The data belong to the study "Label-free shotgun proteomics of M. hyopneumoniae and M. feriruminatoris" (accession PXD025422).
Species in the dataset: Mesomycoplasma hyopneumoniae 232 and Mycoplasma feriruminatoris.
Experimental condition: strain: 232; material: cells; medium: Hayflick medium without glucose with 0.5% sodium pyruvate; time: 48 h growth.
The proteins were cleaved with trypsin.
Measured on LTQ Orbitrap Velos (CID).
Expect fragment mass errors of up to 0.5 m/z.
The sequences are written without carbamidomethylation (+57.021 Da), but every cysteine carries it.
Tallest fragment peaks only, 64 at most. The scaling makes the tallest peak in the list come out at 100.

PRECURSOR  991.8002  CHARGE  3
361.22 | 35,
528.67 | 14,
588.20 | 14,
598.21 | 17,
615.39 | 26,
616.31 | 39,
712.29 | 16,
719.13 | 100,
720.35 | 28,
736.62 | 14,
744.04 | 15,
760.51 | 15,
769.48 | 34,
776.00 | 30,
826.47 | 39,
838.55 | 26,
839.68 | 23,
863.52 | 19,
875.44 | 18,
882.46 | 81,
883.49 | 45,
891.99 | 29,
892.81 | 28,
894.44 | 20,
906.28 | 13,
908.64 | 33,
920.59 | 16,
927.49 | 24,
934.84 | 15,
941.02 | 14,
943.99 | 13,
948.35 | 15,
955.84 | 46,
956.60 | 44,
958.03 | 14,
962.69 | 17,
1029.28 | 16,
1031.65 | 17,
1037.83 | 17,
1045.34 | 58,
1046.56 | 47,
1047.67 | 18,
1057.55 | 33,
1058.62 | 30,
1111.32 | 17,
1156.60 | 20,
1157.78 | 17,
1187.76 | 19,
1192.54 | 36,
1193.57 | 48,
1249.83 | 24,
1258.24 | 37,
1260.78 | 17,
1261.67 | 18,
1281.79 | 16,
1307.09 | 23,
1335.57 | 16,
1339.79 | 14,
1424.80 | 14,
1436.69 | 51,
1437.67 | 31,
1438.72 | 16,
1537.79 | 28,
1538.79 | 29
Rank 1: RLMNTPITFADYNPFFYYNEDWR
Confidence: 0.90
Mods: none | Mass error: +6.6 ppm | Share of listed intensity explained: 40% | Cleavages seen: 11 of 22 | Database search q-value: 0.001 | Source protein: Uncharacterized protein (mhp493, Q600G2)
Peak labels:
361.22: y2
616.31: b5
712.29: b12++
760.51: b13-H2O++
769.48: b13++
776.00: y11++
826.47: b7
882.46: y6
883.49: y6 isotope
927.49: b8
1045.34: y7
1057.55: b9-NH3
1192.54: y8
1249.83: b20++
1260.78: b11
1307.09: b21++
1436.69: y10
1437.67: y10 isotope
1537.79: b13
1538.79: b13 isotope